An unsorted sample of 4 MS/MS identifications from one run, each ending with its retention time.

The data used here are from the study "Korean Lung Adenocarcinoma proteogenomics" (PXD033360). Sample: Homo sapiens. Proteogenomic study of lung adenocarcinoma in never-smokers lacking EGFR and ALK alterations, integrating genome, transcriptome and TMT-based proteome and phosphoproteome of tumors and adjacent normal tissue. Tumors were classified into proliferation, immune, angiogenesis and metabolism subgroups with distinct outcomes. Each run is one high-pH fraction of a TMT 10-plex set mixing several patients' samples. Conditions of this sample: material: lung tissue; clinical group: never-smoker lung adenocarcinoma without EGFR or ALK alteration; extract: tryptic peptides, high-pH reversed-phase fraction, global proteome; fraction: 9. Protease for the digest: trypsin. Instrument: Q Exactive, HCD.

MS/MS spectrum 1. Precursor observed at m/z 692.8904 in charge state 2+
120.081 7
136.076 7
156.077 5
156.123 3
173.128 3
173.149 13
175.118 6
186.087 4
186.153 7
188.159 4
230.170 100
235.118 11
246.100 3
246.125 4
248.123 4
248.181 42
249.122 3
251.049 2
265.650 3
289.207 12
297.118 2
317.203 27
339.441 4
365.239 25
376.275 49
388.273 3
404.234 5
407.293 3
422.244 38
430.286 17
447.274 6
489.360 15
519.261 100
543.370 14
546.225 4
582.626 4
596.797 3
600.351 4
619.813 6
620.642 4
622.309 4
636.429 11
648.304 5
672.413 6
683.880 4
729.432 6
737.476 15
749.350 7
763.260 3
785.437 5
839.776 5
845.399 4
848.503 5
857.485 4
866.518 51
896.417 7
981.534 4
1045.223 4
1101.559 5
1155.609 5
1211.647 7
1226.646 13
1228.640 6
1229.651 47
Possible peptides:
#1 [TMT6plex]-SSDETFLK[TMT6plex]	firm
Annotated peaks: [(120.08, "immonium F"), (230.17, "cleaved tag"), (289.21, "a1"), (317.20, "b1"), (376.28, "y1"), (404.23, "b2"), (489.36, "y2"), (519.26, "b3"), (636.43, "y3"), (648.30, "b4"), (683.88, "precursor-H2O++"), (737.48, "y4"), (749.35, "b5"), (848.50, "y5-H2O"), (866.52, "y5"), (896.42, "b6")]
Retention time: 131.6 min

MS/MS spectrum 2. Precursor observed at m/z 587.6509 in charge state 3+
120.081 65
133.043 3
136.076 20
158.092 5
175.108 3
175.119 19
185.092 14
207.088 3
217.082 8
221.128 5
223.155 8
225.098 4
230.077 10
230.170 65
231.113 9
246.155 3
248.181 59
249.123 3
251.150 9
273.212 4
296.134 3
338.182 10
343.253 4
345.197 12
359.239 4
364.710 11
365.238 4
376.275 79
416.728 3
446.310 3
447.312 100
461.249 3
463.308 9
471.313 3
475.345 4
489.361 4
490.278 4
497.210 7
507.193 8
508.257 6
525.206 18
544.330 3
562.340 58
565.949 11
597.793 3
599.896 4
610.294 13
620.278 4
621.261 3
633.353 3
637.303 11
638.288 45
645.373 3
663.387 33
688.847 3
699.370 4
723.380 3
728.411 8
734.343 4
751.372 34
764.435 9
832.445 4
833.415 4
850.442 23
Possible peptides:
#1 NDASHLLVFTTDAK[TMT6plex]	firm
Annotated peaks: [(120.08, "immonium F"), (207.09, "SH-H2O internal"), (217.08, "TD internal"), (221.13, "FT-CO internal"), (223.16, "HL-CO internal"), (225.10, "SH internal"), (230.08, "b2"), (230.17, "cleaved tag"), (231.11, "FT-H2O internal"), (249.12, "FT internal"), (251.15, "HL internal"), (296.13, "ASH internal"), (338.18, "SHL internal"), (376.28, "y1"), (447.31, "y2"), (497.21, "a5"), (507.19, "b5-H2O"), (525.21, "b5"), (544.33, "y3-H2O"), (562.34, "y3"), (610.29, "a6"), (620.28, "b6-H2O"), (621.26, "b6-NH3"), (638.29, "b6"), (645.37, "y4-H2O"), (663.39, "y4"), (723.38, "a7"), (734.34, "b7-NH3"), (751.37, "b7"), (764.44, "y5"), (833.42, "b8-NH3"), (850.44, "b8")]
Retention time: 140.9 min

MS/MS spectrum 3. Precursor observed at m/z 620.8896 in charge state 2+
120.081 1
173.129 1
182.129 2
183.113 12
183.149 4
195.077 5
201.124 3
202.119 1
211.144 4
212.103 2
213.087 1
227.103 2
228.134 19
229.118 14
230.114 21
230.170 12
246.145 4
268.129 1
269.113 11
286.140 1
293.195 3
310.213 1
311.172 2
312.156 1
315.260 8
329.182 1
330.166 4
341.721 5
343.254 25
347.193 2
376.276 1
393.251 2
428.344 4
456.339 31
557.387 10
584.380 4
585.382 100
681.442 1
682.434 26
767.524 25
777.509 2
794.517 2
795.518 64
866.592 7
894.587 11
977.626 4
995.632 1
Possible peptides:
#1 [TMT6plex]-LLEPLVTQV	firm
Annotated peaks: [(173.13, "VT-CO internal"), (183.11, "VT-H2O internal"), (183.15, "PL-CO internal"), (201.12, "VT internal"), (202.12, "TQ-CO internal"), (211.14, "PL internal"), (212.10, "TQ-H2O internal"), (227.10, "EP internal"), (228.13, "y2-H2O"), (229.12, "y2-NH3"), (230.11, "TQ internal"), (230.17, "cleaved tag"), (246.15, "y2"), (310.21, "PLV internal"), (315.26, "a1"), (329.18, "y3-H2O"), (330.17, "y3-NH3"), (343.25, "b1"), (347.19, "y3"), (428.34, "a2"), (456.34, "b2"), (557.39, "a3"), (585.38, "b3"), (682.43, "b4"), (767.52, "a5"), (777.51, "b5-H2O"), (795.52, "b5"), (866.59, "a6"), (894.59, "b6"), (977.63, "b7-H2O"), (995.63, "b7")]
Retention time: 177.3 min

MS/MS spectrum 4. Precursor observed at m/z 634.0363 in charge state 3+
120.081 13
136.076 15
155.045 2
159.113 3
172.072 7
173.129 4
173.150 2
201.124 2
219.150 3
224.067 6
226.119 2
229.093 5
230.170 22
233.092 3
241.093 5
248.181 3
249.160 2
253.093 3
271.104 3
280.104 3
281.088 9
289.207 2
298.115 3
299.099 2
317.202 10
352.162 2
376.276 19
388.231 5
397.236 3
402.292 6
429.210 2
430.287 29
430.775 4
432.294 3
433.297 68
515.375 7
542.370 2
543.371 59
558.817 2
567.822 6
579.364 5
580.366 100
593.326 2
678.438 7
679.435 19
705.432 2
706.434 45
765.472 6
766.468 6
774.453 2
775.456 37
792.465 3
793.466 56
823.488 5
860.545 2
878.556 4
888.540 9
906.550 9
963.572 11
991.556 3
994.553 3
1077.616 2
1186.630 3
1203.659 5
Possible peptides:
#1 [TMT6plex]-SLLYSIGNGSVFGK[TMT6plex]	firm
Annotated peaks: [(120.08, "immonium F"), (136.08, "immonium Y"), (172.07, "GN internal"), (173.13, "SI-CO internal"), (201.12, "SI internal"), (229.09, "GNG internal"), (230.17, "cleaved tag"), (289.21, "a1"), (317.20, "b1"), (376.28, "y1"), (402.29, "a2"), (430.29, "b2"), (433.30, "y2"), (515.38, "a3"), (543.37, "b3"), (580.37, "y3"), (678.44, "a4"), (679.44, "y4"), (706.43, "b4"), (765.47, "a5"), (766.47, "y5"), (775.46, "b5-H2O"), (793.47, "b5"), (823.49, "y6"), (878.56, "a6"), (888.54, "b6-H2O"), (906.55, "b6"), (963.57, "b7"), (994.55, "y8"), (1077.62, "b8"), (1203.66, "b10-H2O")]
Retention time: 167.8 min